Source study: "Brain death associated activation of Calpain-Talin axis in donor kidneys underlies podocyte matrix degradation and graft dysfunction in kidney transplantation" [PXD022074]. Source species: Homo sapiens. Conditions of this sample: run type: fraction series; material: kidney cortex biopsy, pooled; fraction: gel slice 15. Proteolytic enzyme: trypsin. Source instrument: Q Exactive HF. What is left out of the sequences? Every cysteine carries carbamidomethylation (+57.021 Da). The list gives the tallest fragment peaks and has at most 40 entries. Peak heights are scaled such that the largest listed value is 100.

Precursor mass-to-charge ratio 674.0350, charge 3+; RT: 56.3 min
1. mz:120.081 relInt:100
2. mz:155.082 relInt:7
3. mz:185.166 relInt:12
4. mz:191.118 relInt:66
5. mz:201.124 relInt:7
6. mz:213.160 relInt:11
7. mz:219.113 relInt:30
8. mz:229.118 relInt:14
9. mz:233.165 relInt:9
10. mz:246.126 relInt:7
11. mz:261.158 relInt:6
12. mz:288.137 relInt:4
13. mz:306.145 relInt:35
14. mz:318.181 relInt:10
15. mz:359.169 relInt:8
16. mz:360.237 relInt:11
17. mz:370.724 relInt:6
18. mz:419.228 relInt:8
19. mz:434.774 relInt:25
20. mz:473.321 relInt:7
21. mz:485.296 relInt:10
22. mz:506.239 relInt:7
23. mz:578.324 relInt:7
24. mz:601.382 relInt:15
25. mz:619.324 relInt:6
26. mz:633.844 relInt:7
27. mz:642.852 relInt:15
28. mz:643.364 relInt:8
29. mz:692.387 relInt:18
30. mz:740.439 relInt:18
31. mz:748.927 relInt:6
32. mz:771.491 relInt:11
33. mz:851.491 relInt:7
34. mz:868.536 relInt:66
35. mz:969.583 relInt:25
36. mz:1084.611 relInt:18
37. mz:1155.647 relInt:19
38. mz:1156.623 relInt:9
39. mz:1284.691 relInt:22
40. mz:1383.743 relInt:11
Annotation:
* 360.237 = y3
* 473.321 = y4
* 601.382 = y5
* 771.491 = y7
* 868.536 = y8
* 434.774 = y8 2+
* 969.583 = y9
* 485.296 = y9 2+
* 1084.611 = y10
* 1155.647 = y11
* 578.324 = y11 2+
* 1284.691 = y12
* 642.852 = y12 2+
* 1383.743 = y13
* 692.387 = y13 2+
* 748.927 = y14 2+
* 219.113 = b2
* 633.844 = y12-H2O 2+
* 359.169 = b4-H2O
* 506.239 = b5-H2O
* 619.324 = b6-H2O
* 191.118 = a2
* 155.082 = internal PG
* 185.166 = internal IV-CO
* 201.124 = internal VE-CO
* 213.160 = internal IV
* 229.118 = internal VE
* 233.165 = internal FI-CO
* 261.158 = internal FI
* 288.137 = internal FTG-H2O
* 306.145 = internal FTG
* 318.181 = internal GFI
* 419.228 = internal TGFI
* 120.081 = imm(F)
Peptide: AFTGFIVEADTPGIQIGRK
Match confidence: 99%
Competing matches: none
Formula: C92H146N24O27
Calculated mass: 2019.0789 Da
Precursor error: +2.1 ppm
Explained intensity: 92%
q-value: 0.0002
Source protein: Medium-chain specific acyl-CoA dehydrogenase, mitochondrial (ACADM, P11310)
Location: 218-236
Taxon: Homo sapiens